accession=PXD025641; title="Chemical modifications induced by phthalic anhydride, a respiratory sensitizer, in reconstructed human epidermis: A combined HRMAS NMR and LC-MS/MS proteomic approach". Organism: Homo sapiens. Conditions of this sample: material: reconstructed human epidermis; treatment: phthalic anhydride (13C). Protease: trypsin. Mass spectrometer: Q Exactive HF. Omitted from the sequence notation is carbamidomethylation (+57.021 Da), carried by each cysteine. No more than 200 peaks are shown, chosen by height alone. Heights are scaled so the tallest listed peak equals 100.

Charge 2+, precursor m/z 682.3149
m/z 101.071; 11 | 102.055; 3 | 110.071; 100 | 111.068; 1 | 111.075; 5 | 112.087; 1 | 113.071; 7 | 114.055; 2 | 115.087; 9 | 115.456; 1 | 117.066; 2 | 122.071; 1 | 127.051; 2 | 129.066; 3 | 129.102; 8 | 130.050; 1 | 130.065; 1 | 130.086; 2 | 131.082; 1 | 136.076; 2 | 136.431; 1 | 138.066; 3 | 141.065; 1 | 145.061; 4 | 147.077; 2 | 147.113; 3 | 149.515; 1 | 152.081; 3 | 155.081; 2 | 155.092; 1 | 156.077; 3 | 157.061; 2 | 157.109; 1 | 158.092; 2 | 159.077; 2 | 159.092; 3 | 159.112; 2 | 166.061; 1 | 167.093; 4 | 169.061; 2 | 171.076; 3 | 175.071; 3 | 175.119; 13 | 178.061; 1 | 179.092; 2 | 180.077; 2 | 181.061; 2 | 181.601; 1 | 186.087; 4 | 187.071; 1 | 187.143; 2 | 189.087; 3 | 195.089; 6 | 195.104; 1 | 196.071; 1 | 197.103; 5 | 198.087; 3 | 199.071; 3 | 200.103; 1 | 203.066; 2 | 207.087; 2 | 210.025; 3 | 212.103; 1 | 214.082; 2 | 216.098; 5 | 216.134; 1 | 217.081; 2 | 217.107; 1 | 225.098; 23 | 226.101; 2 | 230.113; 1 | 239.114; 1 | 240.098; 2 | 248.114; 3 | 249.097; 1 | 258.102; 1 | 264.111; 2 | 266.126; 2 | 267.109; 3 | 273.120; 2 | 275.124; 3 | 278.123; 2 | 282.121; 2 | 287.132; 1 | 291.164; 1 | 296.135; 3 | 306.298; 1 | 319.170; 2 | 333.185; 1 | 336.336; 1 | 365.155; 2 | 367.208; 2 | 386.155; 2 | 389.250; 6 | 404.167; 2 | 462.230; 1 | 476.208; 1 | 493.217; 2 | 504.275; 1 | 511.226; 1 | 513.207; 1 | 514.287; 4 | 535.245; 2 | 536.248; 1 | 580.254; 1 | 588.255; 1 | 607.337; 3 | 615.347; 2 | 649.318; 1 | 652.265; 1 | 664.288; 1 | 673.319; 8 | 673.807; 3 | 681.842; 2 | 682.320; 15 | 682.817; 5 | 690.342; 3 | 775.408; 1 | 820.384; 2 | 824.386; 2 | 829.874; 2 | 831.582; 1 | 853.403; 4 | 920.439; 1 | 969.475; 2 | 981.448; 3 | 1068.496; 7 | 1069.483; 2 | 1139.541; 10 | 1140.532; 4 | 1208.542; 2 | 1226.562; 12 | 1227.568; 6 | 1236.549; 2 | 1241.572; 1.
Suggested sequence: HSASQYGQ[Deamidated]DTIR
Conf.: 0.95
Mods: deamidation on Q8; Theoretical neutral mass: 1362.6164 Da; Precursor error: -0.8 ppm; Intensity explained: 56%; Bonds covered: 8 of 11; Protein match: Filaggrin (FLG, P20930)
Explained peaks:
101.071	Imm-Q
110.071	Imm-H
111.075	Imm-H isotope
112.087	Imm-R-NH3
131.082	int SA-CO
136.076	Imm-Y
141.065	int SA-H2O
157.109	y1-H2O
158.092	y1-NH3
159.077	int SA
175.119	y1
187.071	int GQ[Deamidated]
189.087	int DT-CO
197.103	a2
198.087	int SQ-H2O
199.071	int DT-H2O
207.087	b2-H2O
216.098	int SQ
217.081	int DT
225.098	b2
226.101	b2 isotope
278.123	b3-H2O
287.132	int ASQ
296.135	b3
365.155	b4-H2O
389.250	y3
493.217	b5-H2O
504.275	y4
511.226	b5
673.807	precursor-NH3++
682.320	precursor++
682.817	precursor++ isotope
690.342	y6
853.403	y7
1068.496	y9
1139.541	y10
1226.562	y11
1227.568	y11 isotope